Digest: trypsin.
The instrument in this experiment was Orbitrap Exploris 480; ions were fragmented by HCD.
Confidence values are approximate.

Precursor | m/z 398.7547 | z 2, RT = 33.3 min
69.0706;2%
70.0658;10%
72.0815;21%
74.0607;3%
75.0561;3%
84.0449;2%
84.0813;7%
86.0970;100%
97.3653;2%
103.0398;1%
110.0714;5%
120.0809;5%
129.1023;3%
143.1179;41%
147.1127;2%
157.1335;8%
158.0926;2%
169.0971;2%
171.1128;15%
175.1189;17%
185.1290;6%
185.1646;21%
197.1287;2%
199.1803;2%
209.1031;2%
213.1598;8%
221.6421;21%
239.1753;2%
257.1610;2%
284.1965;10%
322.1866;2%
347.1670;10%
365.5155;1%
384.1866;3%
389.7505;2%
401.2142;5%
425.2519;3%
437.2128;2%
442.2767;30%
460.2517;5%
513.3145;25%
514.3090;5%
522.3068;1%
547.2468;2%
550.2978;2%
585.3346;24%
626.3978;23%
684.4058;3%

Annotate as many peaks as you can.
y(1) 175.12
y(4) 442.28
y(4)(2+) 221.64
y(5) 513.31
y(5)(2+) 257.16
y(6) 626.40
b(2) 171.11
b(3) 284.20
y(1)-NH3 158.09
y(4)-NH3 425.25
a(2) 143.12
precursor-H2O(2+) 389.75
IA-CO internal 157.13
AP internal 169.10
IA internal 185.13
imm(P) 70.07
imm(V) 72.08
imm(L/I) 86.10

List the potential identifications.
GIIAPAVR (confidence 0.98)

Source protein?
Putative transcriptional regulator, MerR family (Pden_3477, A1B7Q4), residues 24 to 31.

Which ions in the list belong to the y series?
y1, y4, y5 and y6.